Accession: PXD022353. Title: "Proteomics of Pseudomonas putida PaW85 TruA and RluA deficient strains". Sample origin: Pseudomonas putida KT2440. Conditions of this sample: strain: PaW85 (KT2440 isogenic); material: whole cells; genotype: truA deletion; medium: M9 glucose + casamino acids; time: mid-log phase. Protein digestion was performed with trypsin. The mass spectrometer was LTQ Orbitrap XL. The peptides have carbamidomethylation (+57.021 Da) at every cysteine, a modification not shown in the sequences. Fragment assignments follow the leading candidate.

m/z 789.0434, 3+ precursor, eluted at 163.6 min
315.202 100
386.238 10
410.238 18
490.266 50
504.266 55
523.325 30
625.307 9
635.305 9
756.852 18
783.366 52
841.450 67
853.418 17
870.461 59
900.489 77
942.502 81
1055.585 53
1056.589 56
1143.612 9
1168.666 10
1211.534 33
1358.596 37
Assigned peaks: y5 625.307 | y7 853.418 | y10 1211.534 | y11 1358.596 | b8 870.461 | b9++ 504.266 | b11++ 635.305 | b13++ 756.852 | precursor-NH3+++ 783.366
Candidate sequences:
#1 RAVVCNIGHFDNEIDTAFMR (prob. 0.90)
Modifications: only the fixed ones; Monoisotopic mass: 2364.1103 Da; Mass error: -0.8 ppm; Intensity explained: 34%; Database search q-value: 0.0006; Protein match: Adenosylhomocysteinase (ahcY, A5WA09); Residues: 315-334; Protein's organism: Pseudomonas putida; Neutral mass: 2364.108 Da
Probable second peptide in the scan: ATFNSGVWSQLAPAK (2+), giving y3 315.202 | y4 386.238 | y8 900.489 | y11 1143.612